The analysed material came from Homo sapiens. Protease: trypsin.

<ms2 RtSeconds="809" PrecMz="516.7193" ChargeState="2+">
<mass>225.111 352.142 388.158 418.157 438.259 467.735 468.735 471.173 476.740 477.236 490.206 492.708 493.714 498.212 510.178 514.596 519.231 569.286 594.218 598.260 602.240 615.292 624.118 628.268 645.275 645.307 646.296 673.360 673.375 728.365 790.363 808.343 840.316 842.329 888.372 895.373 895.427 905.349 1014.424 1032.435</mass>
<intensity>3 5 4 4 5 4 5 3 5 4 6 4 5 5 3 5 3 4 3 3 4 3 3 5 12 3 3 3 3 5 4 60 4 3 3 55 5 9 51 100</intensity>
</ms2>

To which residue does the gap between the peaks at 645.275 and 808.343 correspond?
The spacing comes out at 163.068. That corresponds to tyrosine (Y), residue mass 163.063.

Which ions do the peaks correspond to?
418.157	y2 +Y[+79.9663]R
645.275	y4 +QV
808.343	y5 +Y
895.373	y6 +S
388.158	b3 +HSY
615.292	b5 +QV
498.212	b4-H2O
598.260	b5-NH3
840.316	b6-H2O
467.735	p-H3PO4^2
1032.435	p

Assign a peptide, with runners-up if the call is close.
HSYQVY[+79.9663]R
Conf.: almost certain